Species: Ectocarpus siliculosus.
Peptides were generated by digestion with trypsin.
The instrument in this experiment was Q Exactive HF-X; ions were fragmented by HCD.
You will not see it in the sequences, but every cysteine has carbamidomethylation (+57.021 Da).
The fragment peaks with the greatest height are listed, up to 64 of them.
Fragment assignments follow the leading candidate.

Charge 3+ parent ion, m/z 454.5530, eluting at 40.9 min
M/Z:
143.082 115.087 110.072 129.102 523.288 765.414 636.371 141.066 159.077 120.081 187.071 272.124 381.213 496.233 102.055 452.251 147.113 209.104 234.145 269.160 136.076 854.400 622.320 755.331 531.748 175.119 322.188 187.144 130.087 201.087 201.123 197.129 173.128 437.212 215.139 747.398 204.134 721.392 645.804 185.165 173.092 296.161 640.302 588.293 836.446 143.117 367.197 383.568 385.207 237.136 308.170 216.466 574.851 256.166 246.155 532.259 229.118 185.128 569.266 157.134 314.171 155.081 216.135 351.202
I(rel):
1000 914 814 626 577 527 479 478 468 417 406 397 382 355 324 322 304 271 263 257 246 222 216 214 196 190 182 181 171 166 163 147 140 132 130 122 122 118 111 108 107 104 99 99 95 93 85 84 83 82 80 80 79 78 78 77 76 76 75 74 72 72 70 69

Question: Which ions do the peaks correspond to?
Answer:
- 269.160: y2
- 569.266: y5
- 640.302: y6
- 755.331: y7
- 854.400: y8
- 496.233: y9++
- 531.748: y10++
- 588.293: y11++
- 645.804: y12++
- 187.071: b2
- 159.077: a2
- 308.170: internal AHV
- 322.188: internal IAH
- 437.212: internal DIAH
- 102.055: immonium E
- 110.072: immonium H

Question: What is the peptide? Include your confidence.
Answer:
1) ADIAHVDAGNEHL	high
Apparently also in the isolation window: AAELAAFSK (2+, m/z 454.25): b2 143.082, y1 147.113, y2 234.145, b3 272.124, y3 381.213, b4 385.207, y4 452.251, y5 523.288, y6 636.371, y7 765.414, y8 836.446